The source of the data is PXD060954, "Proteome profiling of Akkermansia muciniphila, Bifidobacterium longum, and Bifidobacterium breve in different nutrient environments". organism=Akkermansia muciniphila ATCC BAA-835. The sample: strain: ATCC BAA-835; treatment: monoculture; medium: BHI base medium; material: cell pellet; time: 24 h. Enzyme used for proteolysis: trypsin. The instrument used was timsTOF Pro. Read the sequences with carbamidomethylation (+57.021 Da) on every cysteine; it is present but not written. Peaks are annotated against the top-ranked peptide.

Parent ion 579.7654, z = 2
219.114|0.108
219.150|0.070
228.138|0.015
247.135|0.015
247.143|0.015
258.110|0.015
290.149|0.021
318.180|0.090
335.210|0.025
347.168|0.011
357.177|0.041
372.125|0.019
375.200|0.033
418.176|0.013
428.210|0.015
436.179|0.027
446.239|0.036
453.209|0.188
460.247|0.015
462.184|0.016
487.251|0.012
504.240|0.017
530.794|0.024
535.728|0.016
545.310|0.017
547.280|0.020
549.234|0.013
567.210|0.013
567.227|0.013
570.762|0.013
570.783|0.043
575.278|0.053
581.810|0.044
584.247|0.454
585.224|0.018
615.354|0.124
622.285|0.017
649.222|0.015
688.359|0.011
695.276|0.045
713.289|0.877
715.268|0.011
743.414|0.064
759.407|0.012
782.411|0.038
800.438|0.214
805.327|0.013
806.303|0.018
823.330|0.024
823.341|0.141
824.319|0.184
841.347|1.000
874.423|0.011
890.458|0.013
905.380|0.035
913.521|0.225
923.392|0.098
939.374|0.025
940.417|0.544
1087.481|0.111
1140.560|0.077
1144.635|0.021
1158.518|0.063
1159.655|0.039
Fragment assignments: 453.209 -> y(3), 584.247 -> y(4), 713.289 -> y(5), 841.347 -> y(6), 940.417 -> y(7), 1087.481 -> y(8), 219.114 -> b(2), 318.180 -> b(3), 446.239 -> b(4), 575.278 -> b(5), 436.179 -> y(3)-NH3, 567.227 -> y(4)-NH3, 695.276 -> y(5)-H2O, 823.341 -> y(6)-H2O, 824.319 -> y(6)-NH3, 923.392 -> y(7)-NH3, 535.728 -> y(8)-NH3++, 570.762 -> precursor-H2O++, 1158.518 -> precursor, 357.177 -> int(VQE), 375.200 -> int(FVQ), 504.240 -> int(FVQE)
Call: AFVQEMYDR
Probability: 99%
Molecular formula: C51H75N13O16S; Calculated mass: 1157.5175 Da; Mass error: -1.1 ppm; Share of listed intensity explained: 74%; Protein's organism: Akkermansia muciniphila; Neutral mass: 1157.516 Da; Order not fixed by the main ion series: Y7-R9
Probably co-isolated: VFIGQGQAIAR [z=2] - 247.143 -> b(2), 545.310 -> b(5), 615.354 -> y(6), 743.414 -> y(7), 800.438 -> y(8), 913.521 -> y(9)